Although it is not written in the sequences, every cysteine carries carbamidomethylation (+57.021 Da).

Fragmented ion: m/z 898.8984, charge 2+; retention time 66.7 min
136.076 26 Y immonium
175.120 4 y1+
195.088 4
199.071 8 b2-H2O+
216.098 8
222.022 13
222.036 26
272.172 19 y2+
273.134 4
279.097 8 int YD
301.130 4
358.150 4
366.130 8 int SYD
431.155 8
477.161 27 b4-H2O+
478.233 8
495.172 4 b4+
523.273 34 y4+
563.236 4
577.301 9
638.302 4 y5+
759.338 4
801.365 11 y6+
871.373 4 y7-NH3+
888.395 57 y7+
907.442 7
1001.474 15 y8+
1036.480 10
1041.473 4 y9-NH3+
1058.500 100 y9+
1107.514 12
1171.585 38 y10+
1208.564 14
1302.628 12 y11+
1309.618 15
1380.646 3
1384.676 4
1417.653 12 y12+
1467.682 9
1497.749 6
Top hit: ESYDMLGISYDNHPR [99%]
Modified residues: none
Calculated mass: 1795.7835 Da
Mass error: -0.7 ppm
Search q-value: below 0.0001

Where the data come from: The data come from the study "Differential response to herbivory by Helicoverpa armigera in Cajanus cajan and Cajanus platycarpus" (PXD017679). The sample was obtained from Cajanus cajan. Recorded for this sample: material: leaf. Digestion: trypsin. Acquired on Q Exactive HF.